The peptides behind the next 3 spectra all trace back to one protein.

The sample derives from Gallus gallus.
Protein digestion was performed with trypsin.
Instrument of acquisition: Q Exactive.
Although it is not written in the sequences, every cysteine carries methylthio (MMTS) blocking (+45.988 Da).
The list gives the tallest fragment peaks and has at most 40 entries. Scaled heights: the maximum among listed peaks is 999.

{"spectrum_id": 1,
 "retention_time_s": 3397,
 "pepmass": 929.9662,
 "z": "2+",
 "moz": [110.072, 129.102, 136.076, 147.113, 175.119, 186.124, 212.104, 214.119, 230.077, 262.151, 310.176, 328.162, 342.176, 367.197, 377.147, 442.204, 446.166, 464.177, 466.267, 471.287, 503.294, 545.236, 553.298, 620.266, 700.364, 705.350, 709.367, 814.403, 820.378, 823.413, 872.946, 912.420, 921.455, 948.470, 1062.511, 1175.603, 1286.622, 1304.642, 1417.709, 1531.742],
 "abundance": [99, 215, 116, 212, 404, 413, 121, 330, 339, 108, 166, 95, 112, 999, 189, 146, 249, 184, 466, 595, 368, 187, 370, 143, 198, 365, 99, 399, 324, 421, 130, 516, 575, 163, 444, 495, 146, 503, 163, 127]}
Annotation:
* 921.455 = precursor-NH3++
* 1304.642 = y11
* 1175.603 = y10
* 1062.511 = y9
* 823.413 = y14++
* 186.124 = a2
* 175.119 = y1
* 814.403 = y14-H2O++
* 503.294 = y4
* 705.350 = y6
* 214.119 = b2
* 820.378 = y7
* 700.364 = y12-H2O++
* 948.470 = y8
* 442.204 = b4
* 1286.622 = y11-H2O
* 872.946 = y15++
* 342.176 = int NNL
* 262.151 = y2
* 709.367 = y12++
* 328.162 = b3
Possible sequences:
1) NVNNLELNKDSDQLSR: 99%

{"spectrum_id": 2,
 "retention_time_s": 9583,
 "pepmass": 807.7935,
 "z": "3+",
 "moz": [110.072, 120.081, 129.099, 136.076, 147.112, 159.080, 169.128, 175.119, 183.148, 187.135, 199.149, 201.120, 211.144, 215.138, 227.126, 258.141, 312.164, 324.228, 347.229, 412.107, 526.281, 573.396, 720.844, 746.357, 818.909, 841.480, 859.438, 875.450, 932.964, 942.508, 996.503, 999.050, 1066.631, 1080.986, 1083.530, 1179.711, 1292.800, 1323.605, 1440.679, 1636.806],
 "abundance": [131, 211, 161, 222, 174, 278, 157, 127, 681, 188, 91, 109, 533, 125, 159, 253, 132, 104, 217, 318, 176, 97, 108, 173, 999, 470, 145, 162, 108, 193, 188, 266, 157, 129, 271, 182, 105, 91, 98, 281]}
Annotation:
* 841.480 = y14++
* 999.050 = y17++
* 136.076 = imm. Y
* 347.229 = y3
* 942.508 = y16++
* 1179.711 = y10
* 147.112 = y1
* 1066.631 = y9
* 859.438 = b15-H2O++
* 110.072 = imm. H
* 215.138 = b2
* 1292.800 = y11
* 324.228 = int PII
* 573.396 = y5
Possible sequences:
1) LTPIISDPEYLLDQHILISIK: 99%
Likely interfering peptide: TGVCFDIPVDELSHIQEQWR [z=3] - y1 175.119, y5 746.357, y7 996.503, y8 1083.530, y11 1440.679, y13 1636.806

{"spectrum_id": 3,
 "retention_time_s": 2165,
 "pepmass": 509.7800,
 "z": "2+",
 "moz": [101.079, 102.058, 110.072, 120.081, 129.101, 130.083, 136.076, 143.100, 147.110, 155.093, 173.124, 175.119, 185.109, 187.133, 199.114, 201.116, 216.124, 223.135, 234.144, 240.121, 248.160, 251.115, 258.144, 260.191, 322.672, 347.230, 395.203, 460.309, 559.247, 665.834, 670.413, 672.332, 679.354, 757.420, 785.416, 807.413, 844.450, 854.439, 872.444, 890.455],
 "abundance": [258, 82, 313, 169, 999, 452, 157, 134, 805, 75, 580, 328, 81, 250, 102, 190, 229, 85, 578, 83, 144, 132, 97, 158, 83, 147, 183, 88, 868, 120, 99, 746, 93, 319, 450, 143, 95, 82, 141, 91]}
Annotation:
* 129.101 = y1-H2O
* 559.247 = b5
* 147.110 = y1
* 672.332 = b6
* 234.144 = y2
* 785.416 = b7
* 757.420 = a7
* 347.230 = y3
* 872.444 = b8
* 844.450 = a8
* 460.309 = y4
* 854.439 = b8-H2O
Possible sequences:
1) SRAEDLLSK: 99%

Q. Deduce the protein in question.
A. phosphatidylinositol-3,4,5-trisphosphate 5-phosphatase (INPP5D, A0A8V0ZTL7).

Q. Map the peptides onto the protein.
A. SRAEDLLSK (13-21), LTPIISDPEYLLDQHILISIK (786-806), NVNNLELNKDSDQLSR (881-896).

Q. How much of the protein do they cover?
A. The protein has 1214 residues and they cover 46 of them (4%).